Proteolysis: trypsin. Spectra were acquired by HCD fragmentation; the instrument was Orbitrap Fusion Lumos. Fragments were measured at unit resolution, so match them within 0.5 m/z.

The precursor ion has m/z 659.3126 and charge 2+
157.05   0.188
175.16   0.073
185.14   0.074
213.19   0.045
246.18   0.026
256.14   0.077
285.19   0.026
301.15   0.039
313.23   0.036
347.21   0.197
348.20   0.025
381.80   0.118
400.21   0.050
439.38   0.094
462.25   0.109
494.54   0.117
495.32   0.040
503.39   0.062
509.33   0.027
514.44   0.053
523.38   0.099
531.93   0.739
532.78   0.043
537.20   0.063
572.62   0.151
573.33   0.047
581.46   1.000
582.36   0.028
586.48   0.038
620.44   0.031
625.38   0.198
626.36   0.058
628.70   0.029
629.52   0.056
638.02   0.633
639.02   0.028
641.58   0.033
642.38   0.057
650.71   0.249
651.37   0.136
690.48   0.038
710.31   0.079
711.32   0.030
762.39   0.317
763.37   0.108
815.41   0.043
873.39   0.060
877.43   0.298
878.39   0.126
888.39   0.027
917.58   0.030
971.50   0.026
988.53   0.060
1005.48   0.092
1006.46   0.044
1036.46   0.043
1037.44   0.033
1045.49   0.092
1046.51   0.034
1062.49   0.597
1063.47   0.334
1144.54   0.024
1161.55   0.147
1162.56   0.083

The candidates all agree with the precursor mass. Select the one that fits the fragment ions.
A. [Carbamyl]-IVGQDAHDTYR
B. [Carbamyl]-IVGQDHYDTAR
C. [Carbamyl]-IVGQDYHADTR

B: [Carbamyl]-IVGQDHYDTAR.

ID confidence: probable, 85%
Peak assignments:
581.46  y10 2+
531.93  y9 2+
1062.49  y9
1063.47  y9 isotope
762.39  y6
877.43  y7
625.38  y5
347.21  y3
157.05  b1
1161.55  y10
878.39  y7 isotope
381.80  y6 2+
462.25  y4
763.37  y6 isotope
439.38  y7 2+
1005.48  y8
1045.49  y9-NH3
1162.56  y10 isotope
256.14  b2
175.16  y1
503.39  y8 2+
988.53  y8-NH3
626.36  y5 isotope
1006.46  y8 isotope
313.23  b3
1046.51  y9-NH3 isotope
246.18  y2
285.19  a3
971.50  b8
1144.54  y10-NH3